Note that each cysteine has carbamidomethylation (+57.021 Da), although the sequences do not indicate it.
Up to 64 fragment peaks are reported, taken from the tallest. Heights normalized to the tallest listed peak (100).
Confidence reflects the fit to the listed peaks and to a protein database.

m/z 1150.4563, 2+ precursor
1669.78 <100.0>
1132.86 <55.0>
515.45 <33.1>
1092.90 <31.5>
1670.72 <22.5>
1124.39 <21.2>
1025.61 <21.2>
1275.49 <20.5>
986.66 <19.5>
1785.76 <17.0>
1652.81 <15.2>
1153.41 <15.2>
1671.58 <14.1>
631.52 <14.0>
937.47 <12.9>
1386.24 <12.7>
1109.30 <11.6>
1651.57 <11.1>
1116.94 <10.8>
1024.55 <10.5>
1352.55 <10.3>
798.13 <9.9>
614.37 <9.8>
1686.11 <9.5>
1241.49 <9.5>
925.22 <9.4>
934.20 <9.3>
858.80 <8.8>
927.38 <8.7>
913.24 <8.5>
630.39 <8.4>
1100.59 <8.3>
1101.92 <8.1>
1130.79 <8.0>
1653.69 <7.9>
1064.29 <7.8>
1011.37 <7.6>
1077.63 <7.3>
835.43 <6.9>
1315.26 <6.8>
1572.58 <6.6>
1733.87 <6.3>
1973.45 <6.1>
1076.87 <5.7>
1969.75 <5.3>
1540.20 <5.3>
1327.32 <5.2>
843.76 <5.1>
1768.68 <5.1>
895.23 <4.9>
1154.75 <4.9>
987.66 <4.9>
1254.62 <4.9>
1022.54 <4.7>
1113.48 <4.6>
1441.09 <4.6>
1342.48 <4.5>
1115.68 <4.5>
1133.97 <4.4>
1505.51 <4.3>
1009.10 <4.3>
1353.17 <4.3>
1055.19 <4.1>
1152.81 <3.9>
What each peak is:
1669.78 → y15
515.45 → y5
1025.61 → y9
1275.49 → b12
986.66 → y18++
1785.76 → b16
1652.81 → b15-H2O or y15-NH3
631.52 → b6
937.47 → y18-H3PO4++
1352.55 → y12-H2O
614.37 → b6-NH3
1241.49 → y11
934.20 → y17-H2O++
858.80 → y8
927.38 → y9-H3PO4
630.39 → y6
1101.92 → precursor-H3PO4++
835.43 → y15++
1969.75 → b18
843.76 → y16-H3PO4++
1768.68 → b16-NH3
ID: QAESTNPSDETDS(+79.97)LDDPSPSK
Probability correct: 0.98
Also possible: none close
Mods: phosphorylation on S13; Theoretical neutral mass: 2298.9013 Da; Matched intensity: 46%; Species: Arabidopsis thaliana; Neutral mass: 2298.898 Da; Residues whose order the peaks leave open: Q1-E3, S4-N6, P7-E10, T11-D12, L14-D15, P17-S18, P19-K21

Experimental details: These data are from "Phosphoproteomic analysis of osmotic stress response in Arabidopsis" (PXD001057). The sample comes from Arabidopsis thaliana. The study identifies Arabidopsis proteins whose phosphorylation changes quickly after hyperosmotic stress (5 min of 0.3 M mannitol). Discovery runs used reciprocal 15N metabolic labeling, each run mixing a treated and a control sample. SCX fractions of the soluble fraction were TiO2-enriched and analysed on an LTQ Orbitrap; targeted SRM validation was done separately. Conditions of this sample: strain: Columbia-0; genotype: wild type; time: 10 d growth, 5 min treatment; medium: modified Murashige and Skoog liquid medium with 1% sucrose; extract: soluble fraction, phosphopeptides enriched by TiO2; fraction: SCX fraction 5. The experiment used LTQ Orbitrap as its mass spectrometer. Fragment tolerance: 0.5 m/z.